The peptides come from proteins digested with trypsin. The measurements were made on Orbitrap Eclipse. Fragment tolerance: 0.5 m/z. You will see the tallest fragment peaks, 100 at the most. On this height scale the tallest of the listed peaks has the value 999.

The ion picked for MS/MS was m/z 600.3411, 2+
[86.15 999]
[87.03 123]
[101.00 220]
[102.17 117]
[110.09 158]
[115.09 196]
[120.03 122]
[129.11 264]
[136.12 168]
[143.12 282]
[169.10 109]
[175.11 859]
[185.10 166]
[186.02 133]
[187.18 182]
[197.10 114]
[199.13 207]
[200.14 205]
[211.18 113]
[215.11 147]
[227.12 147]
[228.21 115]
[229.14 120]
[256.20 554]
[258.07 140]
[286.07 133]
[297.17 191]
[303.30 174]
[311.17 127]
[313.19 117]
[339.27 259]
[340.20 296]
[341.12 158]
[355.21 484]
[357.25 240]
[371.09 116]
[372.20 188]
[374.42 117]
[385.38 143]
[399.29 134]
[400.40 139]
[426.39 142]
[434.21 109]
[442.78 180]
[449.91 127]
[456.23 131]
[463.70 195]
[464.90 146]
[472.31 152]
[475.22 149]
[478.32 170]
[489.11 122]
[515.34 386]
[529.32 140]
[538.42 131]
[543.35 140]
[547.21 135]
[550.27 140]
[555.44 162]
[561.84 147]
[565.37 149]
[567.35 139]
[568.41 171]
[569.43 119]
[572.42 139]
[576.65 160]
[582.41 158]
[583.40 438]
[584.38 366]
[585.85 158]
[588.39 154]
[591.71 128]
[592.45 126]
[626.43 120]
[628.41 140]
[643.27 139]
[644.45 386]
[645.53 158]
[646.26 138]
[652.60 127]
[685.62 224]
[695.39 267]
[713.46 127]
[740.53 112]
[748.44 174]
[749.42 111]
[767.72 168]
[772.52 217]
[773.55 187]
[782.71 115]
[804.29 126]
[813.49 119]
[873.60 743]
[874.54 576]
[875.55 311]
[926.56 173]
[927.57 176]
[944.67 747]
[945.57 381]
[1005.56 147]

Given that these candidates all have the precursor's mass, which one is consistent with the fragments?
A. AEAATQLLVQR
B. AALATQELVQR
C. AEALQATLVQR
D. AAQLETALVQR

Option B, AALATQELVQR. Match counts for b and y ions: 7 for A, 12 for B, 7 for C and 7 for D.

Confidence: 99%
Interpreted peaks:
ion	m/z
Imm-L/I	86.15
a2	115.09
b2	143.12
y1	175.11
b3	256.20
y2	303.30
y4	515.34
y5-H2O	626.43
y5	644.45
y5 isotope	645.53
y6	772.52
y7	873.60
y8-H2O	926.56
y8-NH3	927.57
y8	944.67
y8 isotope	945.57